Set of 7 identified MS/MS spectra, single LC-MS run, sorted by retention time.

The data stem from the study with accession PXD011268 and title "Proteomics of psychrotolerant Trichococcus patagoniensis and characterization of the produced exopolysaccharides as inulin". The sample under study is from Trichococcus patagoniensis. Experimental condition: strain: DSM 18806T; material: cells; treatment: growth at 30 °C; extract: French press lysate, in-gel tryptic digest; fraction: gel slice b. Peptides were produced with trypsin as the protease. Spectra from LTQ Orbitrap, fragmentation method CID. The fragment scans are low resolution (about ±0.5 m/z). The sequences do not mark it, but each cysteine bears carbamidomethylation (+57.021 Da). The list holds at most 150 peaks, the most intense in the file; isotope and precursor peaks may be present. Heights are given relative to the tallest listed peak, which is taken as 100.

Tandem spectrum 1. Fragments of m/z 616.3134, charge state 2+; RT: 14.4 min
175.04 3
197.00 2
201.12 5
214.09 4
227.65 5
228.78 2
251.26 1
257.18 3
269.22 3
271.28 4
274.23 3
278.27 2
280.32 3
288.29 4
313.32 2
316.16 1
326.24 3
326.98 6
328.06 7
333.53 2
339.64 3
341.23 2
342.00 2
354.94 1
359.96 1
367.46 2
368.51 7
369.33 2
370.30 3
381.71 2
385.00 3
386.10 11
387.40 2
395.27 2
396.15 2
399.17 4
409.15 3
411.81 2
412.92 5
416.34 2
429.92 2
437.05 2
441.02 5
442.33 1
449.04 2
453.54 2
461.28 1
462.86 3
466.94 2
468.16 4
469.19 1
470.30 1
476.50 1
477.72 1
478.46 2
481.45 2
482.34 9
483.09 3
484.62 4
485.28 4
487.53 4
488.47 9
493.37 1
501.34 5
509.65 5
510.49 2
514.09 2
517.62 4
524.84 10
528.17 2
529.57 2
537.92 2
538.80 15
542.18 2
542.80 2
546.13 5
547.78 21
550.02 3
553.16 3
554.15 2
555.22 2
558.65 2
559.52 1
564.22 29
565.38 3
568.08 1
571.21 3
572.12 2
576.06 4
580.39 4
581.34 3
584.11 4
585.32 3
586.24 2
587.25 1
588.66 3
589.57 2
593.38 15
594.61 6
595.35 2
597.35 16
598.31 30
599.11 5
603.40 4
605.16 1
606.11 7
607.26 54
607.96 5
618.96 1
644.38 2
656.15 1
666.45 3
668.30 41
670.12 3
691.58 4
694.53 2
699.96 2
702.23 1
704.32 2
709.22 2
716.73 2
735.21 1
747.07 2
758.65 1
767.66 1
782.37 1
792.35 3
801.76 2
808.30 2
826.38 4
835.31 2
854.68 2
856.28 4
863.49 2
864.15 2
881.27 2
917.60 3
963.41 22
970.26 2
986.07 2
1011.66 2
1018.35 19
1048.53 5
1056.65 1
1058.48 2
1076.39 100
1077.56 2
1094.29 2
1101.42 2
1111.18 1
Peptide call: GRPELDTGHLH (very strong)
Chemical formula: C52H82N18O17 | Order not shown by the fragments: G1-R2, P3-E4, T7-G8
Peak identities: 214.09 (b2); 269.22 (y2); 482.34 (b9^2); 538.80 (b10^2); 553.16 (b5); 564.22 (y5); 565.38 (y5 iso1); 607.26 (prec-H2O^2); 668.30 (b6); 792.35 (y7); 826.38 (b8); 963.41 (b9); 1018.35 (y9); 1048.53 (a10); 1058.48 (b10-H2O); 1076.39 (b10); 1077.56 (b10 iso1)

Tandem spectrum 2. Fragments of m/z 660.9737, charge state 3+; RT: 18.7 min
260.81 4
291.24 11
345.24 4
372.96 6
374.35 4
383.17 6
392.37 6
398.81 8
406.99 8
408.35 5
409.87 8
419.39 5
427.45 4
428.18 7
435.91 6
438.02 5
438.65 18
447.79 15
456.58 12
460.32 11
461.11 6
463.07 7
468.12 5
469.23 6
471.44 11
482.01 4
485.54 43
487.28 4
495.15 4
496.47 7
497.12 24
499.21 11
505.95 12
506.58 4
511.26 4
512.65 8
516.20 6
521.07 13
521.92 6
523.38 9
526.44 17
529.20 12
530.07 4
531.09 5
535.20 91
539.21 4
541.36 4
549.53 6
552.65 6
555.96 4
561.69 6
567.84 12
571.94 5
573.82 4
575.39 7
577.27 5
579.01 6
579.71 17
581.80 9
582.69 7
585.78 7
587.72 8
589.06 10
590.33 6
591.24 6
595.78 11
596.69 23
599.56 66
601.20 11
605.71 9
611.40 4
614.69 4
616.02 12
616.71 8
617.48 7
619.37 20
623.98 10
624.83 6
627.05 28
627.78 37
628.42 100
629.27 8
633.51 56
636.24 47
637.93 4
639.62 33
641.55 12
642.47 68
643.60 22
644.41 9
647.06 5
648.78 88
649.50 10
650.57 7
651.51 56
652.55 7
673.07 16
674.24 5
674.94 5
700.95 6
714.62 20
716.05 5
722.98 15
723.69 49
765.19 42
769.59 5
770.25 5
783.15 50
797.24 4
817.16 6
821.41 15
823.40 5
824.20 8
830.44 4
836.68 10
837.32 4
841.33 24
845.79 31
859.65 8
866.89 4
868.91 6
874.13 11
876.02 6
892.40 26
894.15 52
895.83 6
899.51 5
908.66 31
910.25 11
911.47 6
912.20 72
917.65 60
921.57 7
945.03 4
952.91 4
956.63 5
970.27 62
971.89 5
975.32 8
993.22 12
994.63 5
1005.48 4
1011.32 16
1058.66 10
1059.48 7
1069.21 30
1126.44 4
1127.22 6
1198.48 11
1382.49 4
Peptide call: LLHEYNAEVEM(ox)TPM(ox)GSK (very strong)
Chemical formula: C84H133N21O30S2 | Order not shown by the fragments: L1-N6
Peak identities: 291.24 (y3); 438.02 (y4); 456.58 (y8^2); 485.54 (b8^2); 505.95 (y9^2); 535.20 (y5 or b9^2); 599.56 (b10^2); 636.24 (y6); 673.07 (b11^2); 723.69 (b12^2); 770.25 (b6); 783.15 (y7); 836.68 (b14-H2O^2); 841.33 (b7); 845.79 (b14^2); 874.13 (b15^2); 912.20 (y8); 917.65 (b16^2); 970.27 (b8); 1011.32 (y9); 1069.21 (b9); 1198.48 (b10)

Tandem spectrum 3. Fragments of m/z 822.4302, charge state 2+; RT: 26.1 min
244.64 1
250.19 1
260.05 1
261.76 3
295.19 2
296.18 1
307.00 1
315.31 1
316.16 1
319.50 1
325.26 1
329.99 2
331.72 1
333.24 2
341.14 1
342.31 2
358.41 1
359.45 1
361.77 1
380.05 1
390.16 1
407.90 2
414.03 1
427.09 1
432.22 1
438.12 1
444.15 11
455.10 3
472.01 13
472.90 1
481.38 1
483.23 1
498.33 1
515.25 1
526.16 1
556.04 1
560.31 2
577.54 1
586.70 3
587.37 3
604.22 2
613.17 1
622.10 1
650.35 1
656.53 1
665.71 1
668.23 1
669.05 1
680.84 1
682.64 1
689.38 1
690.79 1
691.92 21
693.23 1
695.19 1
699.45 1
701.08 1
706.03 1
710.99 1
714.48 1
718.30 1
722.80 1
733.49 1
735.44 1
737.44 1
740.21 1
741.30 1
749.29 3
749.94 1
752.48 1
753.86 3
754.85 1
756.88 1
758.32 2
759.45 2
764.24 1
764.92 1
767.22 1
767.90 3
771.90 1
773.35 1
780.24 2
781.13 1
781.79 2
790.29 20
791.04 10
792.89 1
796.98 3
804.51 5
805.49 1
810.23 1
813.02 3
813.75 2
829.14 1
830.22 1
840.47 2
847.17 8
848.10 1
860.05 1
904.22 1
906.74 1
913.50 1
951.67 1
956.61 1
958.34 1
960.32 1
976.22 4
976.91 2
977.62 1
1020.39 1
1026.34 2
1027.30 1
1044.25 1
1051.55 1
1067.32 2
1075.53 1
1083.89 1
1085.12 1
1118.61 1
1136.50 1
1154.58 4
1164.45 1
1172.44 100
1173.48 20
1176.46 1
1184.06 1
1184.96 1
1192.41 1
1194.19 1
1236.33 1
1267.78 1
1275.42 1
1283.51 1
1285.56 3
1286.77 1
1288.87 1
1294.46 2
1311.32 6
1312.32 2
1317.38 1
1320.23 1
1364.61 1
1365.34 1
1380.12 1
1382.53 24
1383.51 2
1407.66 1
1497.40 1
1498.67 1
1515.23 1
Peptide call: M(ox)NPIPVEGTEKVWK (very strong)
Chemical formula: C74H118N18O22S | Order not shown by the fragments: M1-N2, P5-V6, T9-E10, K11-V12, W13-K14
Peak identities: 261.76 (b2); 444.15 (a4); 455.10 (b4-NH3); 472.01 (b4); 472.90 (b4 iso1); 560.31 (y4); 586.70 (y10^2); 691.92 (y12^2); 780.24 (b7-NH3); 781.13 (b7-NH3 iso1); 790.29 (y6); 796.98 (b7); 847.17 (y7); 848.10 (y7 iso1); 976.22 (y8); 1154.58 (y10-H2O); 1172.44 (y10); 1173.48 (y10 iso1); 1285.56 (y11); 1311.32 (b12); 1312.32 (b12 iso1); 1382.53 (y12); 1383.51 (y12 iso1)

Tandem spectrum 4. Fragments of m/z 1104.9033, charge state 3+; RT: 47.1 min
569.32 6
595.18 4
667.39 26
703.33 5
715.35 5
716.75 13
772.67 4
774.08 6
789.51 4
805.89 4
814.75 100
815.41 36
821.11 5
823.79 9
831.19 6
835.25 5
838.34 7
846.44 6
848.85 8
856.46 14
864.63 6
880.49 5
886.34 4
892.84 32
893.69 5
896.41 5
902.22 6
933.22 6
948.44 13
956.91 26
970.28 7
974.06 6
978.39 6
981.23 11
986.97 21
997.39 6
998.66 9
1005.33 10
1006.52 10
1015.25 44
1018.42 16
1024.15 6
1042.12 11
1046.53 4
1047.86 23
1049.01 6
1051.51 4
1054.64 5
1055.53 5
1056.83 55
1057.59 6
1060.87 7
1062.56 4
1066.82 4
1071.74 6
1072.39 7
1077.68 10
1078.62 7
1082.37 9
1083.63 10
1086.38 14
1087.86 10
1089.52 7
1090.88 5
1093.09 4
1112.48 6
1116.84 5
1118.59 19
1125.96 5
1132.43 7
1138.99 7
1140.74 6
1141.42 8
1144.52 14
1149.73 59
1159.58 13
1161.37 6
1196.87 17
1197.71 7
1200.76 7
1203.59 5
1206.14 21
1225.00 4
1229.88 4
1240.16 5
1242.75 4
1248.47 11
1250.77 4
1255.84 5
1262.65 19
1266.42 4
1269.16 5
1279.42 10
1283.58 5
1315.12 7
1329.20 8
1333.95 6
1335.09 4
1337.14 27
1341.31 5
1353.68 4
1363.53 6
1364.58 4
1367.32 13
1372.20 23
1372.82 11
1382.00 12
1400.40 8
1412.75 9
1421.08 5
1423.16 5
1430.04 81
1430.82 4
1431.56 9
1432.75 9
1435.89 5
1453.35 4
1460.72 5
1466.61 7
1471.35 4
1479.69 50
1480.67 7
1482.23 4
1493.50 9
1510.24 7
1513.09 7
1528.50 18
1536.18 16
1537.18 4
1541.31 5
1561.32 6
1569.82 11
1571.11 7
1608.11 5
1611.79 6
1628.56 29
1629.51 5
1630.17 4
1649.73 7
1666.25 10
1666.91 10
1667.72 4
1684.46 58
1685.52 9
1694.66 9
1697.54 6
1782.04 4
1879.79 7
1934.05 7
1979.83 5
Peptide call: GLAIVDADM(ox)IGQTVQGVPVVATDDTLHEYLR (very strong)
Chemical formula: C144H234N38O49S | Order not shown by the fragments: G1-A3, G16-V17, P18-V19, A21-T22, D23-H27
Peak identities: 667.39 (y11^2); 716.75 (y12^2); 814.75 (y14^2); 892.84 (y16^2); 902.22 (b9); 956.91 (y17^2); 986.97 (y27^3); 1006.52 (y18^2); 1015.25 (b10); 1056.83 (y19^2); 1072.39 (b11); 1149.73 (y21^2); 1161.37 (y9); 1196.87 (y22-H2O^2); 1206.14 (y22^2); 1279.42 (y23^2); 1337.14 (y24^2); 1367.32 (b27^2); 1372.82 (y25^2); 1400.40 (b14); 1430.04 (y26^2); 1431.56 (b28^2); 1479.69 (y27^2); 1513.09 (b29^2); 1528.50 (b15); 1536.18 (y28^2); 1569.82 (b30^2); 1628.56 (y14); 1629.51 (y14 iso1); 1684.46 (b17); 1685.52 (b17 iso1); 1979.83 (b20)

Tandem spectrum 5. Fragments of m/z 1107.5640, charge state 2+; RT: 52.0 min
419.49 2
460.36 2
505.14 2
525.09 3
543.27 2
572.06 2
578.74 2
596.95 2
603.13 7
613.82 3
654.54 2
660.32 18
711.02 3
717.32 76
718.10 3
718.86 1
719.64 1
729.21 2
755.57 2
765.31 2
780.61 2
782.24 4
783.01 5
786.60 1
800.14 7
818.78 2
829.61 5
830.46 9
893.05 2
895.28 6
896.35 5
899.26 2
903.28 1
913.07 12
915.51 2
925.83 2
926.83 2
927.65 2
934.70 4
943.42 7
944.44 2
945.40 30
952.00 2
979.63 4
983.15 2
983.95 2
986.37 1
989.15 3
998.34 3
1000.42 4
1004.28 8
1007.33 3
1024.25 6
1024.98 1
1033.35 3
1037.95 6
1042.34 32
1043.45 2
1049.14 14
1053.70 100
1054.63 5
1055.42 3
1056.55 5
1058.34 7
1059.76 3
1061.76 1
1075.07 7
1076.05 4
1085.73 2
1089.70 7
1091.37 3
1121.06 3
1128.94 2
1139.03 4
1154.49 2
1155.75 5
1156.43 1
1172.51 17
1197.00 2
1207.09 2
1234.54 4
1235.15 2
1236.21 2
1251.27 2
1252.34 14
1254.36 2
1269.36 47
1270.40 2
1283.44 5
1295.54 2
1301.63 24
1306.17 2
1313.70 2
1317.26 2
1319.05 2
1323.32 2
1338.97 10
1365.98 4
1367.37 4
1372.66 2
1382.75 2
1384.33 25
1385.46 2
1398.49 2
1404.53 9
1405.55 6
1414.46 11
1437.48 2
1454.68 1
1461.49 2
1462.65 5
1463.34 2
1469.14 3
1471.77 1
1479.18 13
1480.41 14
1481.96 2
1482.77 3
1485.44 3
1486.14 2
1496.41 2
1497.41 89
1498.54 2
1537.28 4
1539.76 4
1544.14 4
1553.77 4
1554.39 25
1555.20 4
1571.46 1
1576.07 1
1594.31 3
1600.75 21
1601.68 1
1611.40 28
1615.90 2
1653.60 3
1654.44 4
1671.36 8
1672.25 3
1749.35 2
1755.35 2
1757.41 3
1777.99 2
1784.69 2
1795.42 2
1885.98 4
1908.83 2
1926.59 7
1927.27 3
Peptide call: NDVTLADAIENIDIGGPSMLR (very strong)
Chemical formula: C93H156N26O34S | Order not shown by the fragments: N1-T4, L5-A6, P17-M19, L20-R21
Peak identities: 525.09 (b5-H2O); 603.13 (y5); 660.32 (y6); 711.02 (b7-H2O); 717.32 (y7); 782.24 (b8-H2O); 783.01 (b8-NH3); 800.14 (b8); 830.46 (y8); 895.28 (b9-H2O); 913.07 (b9); 945.40 (y9); 1024.25 (b10-H2O); 1042.34 (b10); 1043.45 (b10 iso1); 1058.34 (y10); 1154.49 (y11-H2O); 1172.51 (y11); 1252.34 (b12-NH3); 1269.36 (b12); 1270.40 (b12 iso1); 1283.44 (y12-H2O); 1301.63 (y12); 1367.37 (b13-NH3); 1384.33 (b13); 1385.46 (b13 iso1); 1414.46 (y13); 1480.41 (b14-NH3); 1485.44 (y14); 1497.41 (b14); 1498.54 (b14 iso1); 1554.39 (b15); 1555.20 (b15 iso1); 1600.75 (y15); 1601.68 (y15 iso1); 1611.40 (b16); 1653.60 (y16-H2O); 1784.69 (y17); 1926.59 (b19)

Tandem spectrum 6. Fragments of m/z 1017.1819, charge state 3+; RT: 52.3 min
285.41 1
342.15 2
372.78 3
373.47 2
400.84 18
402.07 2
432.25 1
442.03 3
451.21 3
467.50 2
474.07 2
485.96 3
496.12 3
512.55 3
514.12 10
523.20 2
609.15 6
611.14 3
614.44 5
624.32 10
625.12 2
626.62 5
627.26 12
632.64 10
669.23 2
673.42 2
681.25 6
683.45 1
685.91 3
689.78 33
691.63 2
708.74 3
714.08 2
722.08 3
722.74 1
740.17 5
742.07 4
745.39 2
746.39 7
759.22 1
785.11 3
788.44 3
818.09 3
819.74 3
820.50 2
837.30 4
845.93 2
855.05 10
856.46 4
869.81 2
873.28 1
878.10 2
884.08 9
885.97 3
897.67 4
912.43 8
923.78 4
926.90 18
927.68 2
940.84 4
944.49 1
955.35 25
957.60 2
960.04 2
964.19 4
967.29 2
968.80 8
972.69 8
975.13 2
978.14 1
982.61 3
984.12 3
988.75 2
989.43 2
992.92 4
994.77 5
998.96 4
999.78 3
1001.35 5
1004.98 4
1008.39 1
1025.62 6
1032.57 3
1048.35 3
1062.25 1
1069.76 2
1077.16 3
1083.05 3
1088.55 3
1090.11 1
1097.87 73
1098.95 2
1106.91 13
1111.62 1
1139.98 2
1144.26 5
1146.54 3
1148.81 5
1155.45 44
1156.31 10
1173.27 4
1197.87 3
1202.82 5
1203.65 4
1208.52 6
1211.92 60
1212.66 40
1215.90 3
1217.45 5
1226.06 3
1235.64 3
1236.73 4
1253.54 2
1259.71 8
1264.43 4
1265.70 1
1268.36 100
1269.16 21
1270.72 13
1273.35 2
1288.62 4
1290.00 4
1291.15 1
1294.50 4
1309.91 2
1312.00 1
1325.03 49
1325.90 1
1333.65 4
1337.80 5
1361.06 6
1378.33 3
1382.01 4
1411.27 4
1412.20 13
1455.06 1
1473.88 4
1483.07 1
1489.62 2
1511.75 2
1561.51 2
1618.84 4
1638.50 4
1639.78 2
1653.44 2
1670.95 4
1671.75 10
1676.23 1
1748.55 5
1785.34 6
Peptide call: DGDIIILDGLDGDVFINPDEETLAAYKK (very strong)
Chemical formula: C136H213N31O48 | Order not shown by the fragments: D1-I4, L10-D11, D13-I16, P18-L23, A25-K28
Peak identities: 496.12 (b5-H2O); 514.12 (b5); 627.26 (b6); 632.64 (y11^2); 689.78 (y12^2); 837.30 (b8-H2O); 884.08 (y24^3); 912.43 (b9); 926.90 (y16^2); 955.35 (y17^2); 1097.87 (y20^2); 1155.45 (y21^2); 1211.92 (y22^2); 1235.64 (b23^2); 1259.71 (y23-H2O^2); 1268.36 (y23^2); 1270.72 (b24^2); 1294.50 (b13-H2O); 1325.03 (y24^2); 1671.75 (b16)

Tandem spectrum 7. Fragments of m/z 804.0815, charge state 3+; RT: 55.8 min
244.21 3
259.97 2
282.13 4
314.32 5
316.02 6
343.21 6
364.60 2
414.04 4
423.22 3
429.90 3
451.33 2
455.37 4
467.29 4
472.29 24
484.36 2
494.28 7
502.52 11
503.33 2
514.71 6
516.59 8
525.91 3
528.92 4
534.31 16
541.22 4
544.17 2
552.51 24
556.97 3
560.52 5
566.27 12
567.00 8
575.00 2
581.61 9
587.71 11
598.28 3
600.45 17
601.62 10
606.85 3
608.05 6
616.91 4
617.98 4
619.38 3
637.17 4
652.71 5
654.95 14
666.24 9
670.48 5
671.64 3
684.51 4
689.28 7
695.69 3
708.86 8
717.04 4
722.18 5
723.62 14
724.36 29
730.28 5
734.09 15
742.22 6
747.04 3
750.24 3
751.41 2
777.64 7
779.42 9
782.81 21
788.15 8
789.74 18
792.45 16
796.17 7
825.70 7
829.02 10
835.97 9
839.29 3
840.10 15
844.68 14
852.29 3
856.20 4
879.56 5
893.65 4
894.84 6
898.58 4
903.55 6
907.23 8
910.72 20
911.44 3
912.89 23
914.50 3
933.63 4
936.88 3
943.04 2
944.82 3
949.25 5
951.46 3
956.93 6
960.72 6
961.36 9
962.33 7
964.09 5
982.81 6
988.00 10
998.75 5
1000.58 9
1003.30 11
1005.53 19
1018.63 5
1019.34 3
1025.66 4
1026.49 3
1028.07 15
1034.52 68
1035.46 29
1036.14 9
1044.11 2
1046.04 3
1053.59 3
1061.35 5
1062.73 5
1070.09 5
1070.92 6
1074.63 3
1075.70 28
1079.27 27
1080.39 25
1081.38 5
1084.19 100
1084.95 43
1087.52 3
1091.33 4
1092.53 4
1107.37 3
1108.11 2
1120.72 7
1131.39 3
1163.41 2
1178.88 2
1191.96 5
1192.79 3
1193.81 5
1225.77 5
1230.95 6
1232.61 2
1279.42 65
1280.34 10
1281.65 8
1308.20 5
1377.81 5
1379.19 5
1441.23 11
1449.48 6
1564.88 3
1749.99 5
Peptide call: M(ox)RDLSDKVAVSLDEIMTFVPK (very strong)
Chemical formula: C105H176N26O34S2 | Order not shown by the fragments: M1-D6, K7-V8, A9-V10, S11-L12, T17-F18, P20-K21
Peak identities: 566.27 (b10^2); 587.71 (y10-H2O^2); 666.24 (b12^2); 722.18 (y6); 724.36 (b13^2); 734.09 (b6); 779.42 (b14-H2O^2); 788.15 (b14^2); 835.97 (b15-H2O^2); 844.68 (b15^2); 910.72 (b16^2); 961.36 (b8); 962.33 (b8 iso1); 988.00 (y18-NH3^2 or y18-H2O^2); 1034.52 (b18^2); 1061.35 (y9-H2O); 1079.27 (y9); 1084.19 (b19^2); 1131.39 (b10); 1279.42 (y11); 1280.34 (y11 iso1); 1449.48 (y13)